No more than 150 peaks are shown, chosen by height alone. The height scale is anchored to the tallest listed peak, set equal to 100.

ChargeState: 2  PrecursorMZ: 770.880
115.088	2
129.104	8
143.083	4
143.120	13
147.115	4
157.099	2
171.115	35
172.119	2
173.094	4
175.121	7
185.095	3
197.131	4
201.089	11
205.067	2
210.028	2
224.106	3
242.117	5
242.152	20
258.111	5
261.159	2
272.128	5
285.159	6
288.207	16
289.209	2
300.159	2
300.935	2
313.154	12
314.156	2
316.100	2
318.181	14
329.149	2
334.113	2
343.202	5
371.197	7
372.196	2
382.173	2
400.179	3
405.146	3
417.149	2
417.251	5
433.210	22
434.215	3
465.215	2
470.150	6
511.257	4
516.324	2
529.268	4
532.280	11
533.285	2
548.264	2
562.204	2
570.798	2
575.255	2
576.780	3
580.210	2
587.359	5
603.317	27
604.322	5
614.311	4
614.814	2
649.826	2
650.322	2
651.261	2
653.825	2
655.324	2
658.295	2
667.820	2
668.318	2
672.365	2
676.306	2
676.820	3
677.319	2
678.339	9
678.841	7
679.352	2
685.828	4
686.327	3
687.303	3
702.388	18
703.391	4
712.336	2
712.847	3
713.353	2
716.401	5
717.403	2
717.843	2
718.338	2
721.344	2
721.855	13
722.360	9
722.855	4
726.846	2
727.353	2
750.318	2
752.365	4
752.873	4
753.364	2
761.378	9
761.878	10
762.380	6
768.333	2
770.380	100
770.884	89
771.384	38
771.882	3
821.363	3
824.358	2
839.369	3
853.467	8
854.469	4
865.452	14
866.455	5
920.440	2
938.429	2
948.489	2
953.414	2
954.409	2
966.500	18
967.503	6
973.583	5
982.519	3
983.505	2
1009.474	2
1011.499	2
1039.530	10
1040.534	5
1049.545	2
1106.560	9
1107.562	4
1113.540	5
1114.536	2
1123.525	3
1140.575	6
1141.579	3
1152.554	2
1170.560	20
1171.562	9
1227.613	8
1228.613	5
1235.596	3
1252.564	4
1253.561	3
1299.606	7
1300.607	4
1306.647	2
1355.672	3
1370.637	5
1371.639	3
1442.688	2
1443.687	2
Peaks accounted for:
ion	m/z
y(1)	147.115
y(2)	261.159
y(3)	318.181
y(4)	433.210
y(5)	532.280
y(6)	603.317
y(7)	702.388
y(8)	865.452
y(9)	966.500
y(10)	1113.540
y(11)	1170.560
y(12)	1299.606
y(13)	1370.637
y(13)++	685.828
y(14)++	721.344
b(2)	171.115
b(3)	242.152
b(4)	371.197
b(6)	575.255
b(7)	676.306
b(8)	839.369
b(10)	1009.474
y(1)-H2O	129.104
y(9)-H2O	948.489
y(10)-CH4SO	1049.545
y(10)-H2O++	548.264
y(11)-CH4SO	1106.560
y(11)-H2O	1152.554
y(11)-H2O++	576.780
y(13)-CH4SO	1306.647
y(13)-CH4SO++	653.825
y(13)-H2O++	676.820
y(14)-H2O++	712.336
b(6)-CH4SO	511.257
b(7)-H2O	658.295
b(8)-H2O	821.363
a(2)	143.120
a(4)	343.202
precursor-H2O++	761.878
precursor++	770.884
internal AA-CO	115.088
internal AA	143.083
internal AE-CO	173.094
internal AE	201.089
internal GM(ox)	205.067
internal AEG	258.111
internal AAE	272.128
internal EGM(ox)-H2O	316.100
internal AAEG	329.149
internal EGM(ox)	334.113
internal AEGM(ox)	405.146
b(2) isotope	172.119
y(4) isotope	434.215
y(5) isotope	533.285
y(6) isotope	604.322
y(13)-H2O++ isotope	677.319
y(13)++ isotope	686.327
y(7) isotope	703.391
precursor-H2O++ isotope	762.380
precursor++ isotope	771.384
precursor++ 2nd isotope	771.882
y(8) isotope	866.455
y(9) isotope	967.503
y(11)-CH4SO isotope	1107.562
y(10) isotope	1114.536
y(11) isotope	1171.562
y(12) isotope	1300.607
y(13) isotope	1371.639
Candidate sequences:
- VAAEGM(ox)TYVAVDGNK, 0.99
Modifications: oxidation on M6
Molecular formula: C65H105N17O24S
Calculated monoisotopic mass: 1539.7239 Da
Cleavages seen: 14 of 14
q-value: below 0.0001
Protein match: Elongation factor Ts (tsf, A0A9Q3T072)
Observed mass: 1539.745 Da

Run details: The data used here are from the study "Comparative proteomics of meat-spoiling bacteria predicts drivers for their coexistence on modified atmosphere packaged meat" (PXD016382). Experimental condition: material: bacterial cells; medium: meat simulation medium; time: exponential growth phase. Enzyme: trypsin. Fragmentation by HCD; spectra measured on Q Exactive HF-X.